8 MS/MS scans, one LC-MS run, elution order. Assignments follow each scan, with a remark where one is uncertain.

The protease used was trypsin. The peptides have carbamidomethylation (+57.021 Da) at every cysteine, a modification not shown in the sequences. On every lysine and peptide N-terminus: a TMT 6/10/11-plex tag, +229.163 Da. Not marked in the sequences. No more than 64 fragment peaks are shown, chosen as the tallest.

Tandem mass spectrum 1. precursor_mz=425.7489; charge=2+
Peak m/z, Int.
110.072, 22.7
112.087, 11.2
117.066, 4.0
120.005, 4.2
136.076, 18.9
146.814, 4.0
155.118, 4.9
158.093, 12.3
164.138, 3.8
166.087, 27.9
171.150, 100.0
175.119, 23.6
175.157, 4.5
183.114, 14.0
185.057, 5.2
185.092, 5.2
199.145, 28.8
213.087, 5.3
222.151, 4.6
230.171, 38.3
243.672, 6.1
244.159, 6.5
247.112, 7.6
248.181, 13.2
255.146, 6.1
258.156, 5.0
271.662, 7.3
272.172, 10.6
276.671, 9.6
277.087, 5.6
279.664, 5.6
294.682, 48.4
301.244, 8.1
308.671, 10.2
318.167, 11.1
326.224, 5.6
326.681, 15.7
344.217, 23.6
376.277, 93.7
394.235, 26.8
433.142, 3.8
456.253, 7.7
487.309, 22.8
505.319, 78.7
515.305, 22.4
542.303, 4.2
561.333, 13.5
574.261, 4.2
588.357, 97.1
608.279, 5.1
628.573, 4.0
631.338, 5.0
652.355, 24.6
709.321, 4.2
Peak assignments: no assignments
Rank 1: unassigned

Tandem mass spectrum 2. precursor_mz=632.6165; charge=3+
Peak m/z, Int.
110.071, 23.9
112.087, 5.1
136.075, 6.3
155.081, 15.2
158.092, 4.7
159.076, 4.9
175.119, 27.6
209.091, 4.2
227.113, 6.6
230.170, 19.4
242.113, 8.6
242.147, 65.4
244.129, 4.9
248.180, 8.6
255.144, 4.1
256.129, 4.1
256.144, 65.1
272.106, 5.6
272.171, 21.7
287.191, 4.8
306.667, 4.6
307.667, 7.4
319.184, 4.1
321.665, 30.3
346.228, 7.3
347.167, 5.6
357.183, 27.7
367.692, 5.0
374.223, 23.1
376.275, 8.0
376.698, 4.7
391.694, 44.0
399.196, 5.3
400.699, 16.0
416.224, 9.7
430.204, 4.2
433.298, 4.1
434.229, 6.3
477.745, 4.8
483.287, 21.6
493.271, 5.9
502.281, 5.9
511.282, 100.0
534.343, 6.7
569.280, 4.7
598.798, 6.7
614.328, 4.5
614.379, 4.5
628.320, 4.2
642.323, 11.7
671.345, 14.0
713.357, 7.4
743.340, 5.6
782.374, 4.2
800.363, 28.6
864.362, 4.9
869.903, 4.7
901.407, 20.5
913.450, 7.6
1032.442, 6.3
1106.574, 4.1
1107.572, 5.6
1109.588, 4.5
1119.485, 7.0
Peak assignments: no assignments
Rank 1: no confident match

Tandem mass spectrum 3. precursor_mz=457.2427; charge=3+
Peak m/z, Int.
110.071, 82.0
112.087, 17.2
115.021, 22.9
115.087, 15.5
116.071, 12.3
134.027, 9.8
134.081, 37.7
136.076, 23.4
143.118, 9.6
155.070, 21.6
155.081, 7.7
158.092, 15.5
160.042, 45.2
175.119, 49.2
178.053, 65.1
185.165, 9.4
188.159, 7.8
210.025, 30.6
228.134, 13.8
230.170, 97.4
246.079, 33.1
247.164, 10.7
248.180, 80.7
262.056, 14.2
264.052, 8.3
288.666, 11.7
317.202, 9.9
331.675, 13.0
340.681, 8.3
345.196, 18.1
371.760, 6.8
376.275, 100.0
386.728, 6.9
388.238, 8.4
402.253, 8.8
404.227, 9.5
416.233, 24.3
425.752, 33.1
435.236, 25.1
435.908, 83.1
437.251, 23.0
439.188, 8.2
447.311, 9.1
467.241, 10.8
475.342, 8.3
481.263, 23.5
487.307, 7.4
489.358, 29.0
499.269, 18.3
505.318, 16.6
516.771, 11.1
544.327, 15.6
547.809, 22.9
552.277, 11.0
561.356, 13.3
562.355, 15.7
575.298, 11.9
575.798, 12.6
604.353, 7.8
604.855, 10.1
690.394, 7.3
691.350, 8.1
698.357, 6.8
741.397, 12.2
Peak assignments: 175.119 y1 | 437.251 y3 | 552.277 y4 | 404.227 y6++ | 345.196 b1 | 416.233 b2 | 467.241 b6++ | 158.092 y1-NH3 | 691.350 y5-NH3 | 499.269 b3-CH4SO | 317.202 a1 | 388.238 a2 | 435.908 prec-CH4SO+++ | 112.087 imm R-NH3 | 136.076 imm Y | 230.170 tag ion
Rank 1: DAM[+15.9949]VRDYVR, probability 75%

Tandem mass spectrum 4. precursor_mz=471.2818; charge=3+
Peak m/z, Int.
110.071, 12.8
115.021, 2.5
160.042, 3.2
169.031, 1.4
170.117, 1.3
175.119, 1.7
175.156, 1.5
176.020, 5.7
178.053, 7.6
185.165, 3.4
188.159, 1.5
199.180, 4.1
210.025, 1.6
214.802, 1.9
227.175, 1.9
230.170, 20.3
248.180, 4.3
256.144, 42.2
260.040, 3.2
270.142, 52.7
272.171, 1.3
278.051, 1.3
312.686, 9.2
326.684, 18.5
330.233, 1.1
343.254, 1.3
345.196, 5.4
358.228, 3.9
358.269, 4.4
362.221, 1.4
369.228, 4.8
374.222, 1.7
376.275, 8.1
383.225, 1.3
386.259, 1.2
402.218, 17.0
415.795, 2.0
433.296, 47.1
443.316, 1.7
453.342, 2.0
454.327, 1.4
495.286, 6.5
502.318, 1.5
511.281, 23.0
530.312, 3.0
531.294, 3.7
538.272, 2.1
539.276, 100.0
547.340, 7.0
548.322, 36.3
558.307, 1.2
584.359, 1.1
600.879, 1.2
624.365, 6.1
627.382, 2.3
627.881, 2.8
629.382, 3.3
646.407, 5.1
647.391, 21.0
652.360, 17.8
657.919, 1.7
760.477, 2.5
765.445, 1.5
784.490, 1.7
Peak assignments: no assignments
Rank 1: no peptide assigned

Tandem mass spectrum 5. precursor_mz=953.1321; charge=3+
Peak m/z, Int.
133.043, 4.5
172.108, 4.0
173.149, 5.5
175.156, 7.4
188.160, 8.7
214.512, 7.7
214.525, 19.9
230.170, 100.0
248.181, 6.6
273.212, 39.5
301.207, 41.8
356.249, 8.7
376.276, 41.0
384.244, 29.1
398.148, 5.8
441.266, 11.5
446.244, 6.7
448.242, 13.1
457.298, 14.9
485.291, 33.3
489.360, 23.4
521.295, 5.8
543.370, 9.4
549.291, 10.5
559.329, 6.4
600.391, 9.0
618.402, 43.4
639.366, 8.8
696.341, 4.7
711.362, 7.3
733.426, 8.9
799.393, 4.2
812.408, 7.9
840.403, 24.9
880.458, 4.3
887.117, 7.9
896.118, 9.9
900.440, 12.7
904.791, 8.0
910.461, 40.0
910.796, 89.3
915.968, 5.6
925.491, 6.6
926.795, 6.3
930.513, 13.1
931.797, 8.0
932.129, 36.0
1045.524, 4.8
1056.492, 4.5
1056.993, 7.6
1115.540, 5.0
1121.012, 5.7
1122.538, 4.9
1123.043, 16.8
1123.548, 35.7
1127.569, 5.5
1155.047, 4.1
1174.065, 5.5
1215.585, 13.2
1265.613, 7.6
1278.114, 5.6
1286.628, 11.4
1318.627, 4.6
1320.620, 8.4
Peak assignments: 376.276 y1 | 489.360 y2 | 618.402 y3 | 733.426 y4 | 880.458 y5 | 1155.047 y18++ | 301.207 b1 | 448.242 b2 | 549.291 b3 | 600.391 y3-H2O | 930.513 y6-CH4SO | 1123.043 y18-CH4SO++ | 384.244 b2-CH4SO | 485.291 b3-CH4SO | 639.366 b5-CH4SO | 799.393 b6-CH4SO | 900.440 b7-CH4SO | 1127.569 b9-CH4SO | 273.212 a1 | 521.295 a3 | 931.797 prec-CH4SO+++ | 133.043 imm C(cam) | 230.170 tag ion | 1123.548 y18-CH4SO++ 13C
Rank 1: AM[+15.9949]TPGCTVQACGLRDNM[+15.9949]DELK, probability 90%
Elemental formula: C110[13C]8H199N31[15N]2O40S4 | Intensity explained: 53%

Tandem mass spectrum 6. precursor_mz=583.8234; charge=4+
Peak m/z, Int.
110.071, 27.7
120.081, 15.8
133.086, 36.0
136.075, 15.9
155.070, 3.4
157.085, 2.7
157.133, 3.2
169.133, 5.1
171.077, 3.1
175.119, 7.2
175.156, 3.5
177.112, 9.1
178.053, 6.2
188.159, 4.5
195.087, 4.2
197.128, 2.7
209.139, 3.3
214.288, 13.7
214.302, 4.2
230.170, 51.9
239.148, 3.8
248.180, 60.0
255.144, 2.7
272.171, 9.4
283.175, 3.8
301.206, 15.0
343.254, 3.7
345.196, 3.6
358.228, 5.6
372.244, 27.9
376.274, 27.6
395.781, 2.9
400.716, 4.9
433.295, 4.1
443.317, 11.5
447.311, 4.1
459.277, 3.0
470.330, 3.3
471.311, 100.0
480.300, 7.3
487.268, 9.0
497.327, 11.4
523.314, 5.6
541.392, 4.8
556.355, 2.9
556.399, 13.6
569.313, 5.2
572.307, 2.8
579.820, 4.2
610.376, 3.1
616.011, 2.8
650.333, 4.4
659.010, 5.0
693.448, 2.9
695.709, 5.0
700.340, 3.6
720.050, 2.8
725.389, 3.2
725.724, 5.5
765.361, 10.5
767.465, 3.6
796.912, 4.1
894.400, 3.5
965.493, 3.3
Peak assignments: no assignments
Rank 1: none found

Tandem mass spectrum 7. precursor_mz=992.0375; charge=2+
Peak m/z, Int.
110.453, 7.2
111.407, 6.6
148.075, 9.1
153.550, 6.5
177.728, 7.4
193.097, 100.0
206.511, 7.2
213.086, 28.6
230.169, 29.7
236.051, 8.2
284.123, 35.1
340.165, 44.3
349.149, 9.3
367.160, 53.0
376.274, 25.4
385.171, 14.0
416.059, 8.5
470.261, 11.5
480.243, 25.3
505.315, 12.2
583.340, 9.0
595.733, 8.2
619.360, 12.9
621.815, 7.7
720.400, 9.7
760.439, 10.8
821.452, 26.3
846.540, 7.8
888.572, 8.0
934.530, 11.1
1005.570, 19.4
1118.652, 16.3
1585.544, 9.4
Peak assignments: no assignments
Rank 1: unassigned

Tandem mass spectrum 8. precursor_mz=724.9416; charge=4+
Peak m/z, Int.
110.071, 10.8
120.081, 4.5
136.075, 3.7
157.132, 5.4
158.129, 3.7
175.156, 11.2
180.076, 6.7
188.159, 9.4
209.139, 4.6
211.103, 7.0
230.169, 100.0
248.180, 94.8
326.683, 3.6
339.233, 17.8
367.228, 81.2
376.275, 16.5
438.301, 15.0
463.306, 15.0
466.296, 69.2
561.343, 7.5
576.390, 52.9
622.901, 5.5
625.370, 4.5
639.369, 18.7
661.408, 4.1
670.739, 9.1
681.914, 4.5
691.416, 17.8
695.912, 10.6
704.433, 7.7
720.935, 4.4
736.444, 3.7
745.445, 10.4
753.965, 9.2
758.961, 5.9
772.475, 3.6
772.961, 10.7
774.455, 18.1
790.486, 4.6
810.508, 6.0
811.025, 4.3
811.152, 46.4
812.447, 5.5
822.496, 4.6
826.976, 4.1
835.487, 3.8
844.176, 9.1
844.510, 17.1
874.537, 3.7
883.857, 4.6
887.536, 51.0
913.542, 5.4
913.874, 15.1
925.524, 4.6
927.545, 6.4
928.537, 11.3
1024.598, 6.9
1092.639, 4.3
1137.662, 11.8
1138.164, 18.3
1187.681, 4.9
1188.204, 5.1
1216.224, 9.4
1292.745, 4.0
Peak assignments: no assignments
Rank 1: no confident match